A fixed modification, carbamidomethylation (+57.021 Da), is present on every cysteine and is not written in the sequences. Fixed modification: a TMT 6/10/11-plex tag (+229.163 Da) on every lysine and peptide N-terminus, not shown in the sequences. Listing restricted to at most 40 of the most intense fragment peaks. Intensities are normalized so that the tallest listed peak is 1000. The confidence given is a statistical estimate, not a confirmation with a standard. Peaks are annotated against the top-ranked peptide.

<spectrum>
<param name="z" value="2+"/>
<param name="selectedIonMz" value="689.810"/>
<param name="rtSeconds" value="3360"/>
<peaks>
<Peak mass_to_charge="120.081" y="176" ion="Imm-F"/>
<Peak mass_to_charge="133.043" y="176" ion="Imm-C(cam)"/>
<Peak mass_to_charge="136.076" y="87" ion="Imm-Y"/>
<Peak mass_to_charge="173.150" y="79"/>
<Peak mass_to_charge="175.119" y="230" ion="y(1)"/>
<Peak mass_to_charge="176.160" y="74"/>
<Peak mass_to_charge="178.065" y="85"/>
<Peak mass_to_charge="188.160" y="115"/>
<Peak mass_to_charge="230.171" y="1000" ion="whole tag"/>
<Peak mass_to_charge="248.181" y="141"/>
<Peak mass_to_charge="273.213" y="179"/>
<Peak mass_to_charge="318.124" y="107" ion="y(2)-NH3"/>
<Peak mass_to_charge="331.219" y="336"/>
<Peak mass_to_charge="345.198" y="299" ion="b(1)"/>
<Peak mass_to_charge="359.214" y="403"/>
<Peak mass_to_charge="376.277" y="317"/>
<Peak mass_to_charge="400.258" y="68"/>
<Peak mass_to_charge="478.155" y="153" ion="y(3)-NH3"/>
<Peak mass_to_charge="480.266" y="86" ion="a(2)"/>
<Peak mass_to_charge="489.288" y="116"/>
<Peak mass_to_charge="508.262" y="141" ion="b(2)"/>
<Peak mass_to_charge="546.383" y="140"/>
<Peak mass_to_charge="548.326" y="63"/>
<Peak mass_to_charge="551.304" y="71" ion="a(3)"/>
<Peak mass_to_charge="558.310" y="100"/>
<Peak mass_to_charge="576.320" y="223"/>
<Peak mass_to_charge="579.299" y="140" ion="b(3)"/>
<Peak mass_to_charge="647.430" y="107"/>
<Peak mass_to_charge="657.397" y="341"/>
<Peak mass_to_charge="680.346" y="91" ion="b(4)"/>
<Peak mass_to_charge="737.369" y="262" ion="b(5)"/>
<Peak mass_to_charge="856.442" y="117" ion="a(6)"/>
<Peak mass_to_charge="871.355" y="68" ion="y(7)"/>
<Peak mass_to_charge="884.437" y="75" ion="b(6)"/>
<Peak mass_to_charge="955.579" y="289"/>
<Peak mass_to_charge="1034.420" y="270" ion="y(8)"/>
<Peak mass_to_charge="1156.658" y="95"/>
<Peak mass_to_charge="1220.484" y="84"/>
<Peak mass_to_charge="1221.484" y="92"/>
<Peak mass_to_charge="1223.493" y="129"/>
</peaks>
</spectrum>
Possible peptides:
1) DYATGFCCR (prob. 99%)
Theoretical neutral mass: 1377.6008 Da
Matched intensity: 50%
Cleavages seen: 7 of 8
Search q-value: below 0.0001
Species: Mus musculus

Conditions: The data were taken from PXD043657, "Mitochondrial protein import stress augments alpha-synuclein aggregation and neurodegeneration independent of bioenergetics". This sample is of Mus musculus origin. Mouse model of Parkinson disease expressing A53T alpha-synuclein was compared with the same model carrying a mild mitochondrial protein import clogger (Ant1 mutant). Detergent-insoluble fractions of spinal cord were analysed by TMT proteomics to find co-aggregating mitochondrial proteins. The sample: material: spinal cord, Triton X-100 insoluble fraction; extract: 0.5% Triton X-100 insoluble fraction. Enzyme used for proteolysis: trypsin. Instrument = Orbitrap Fusion Lumos.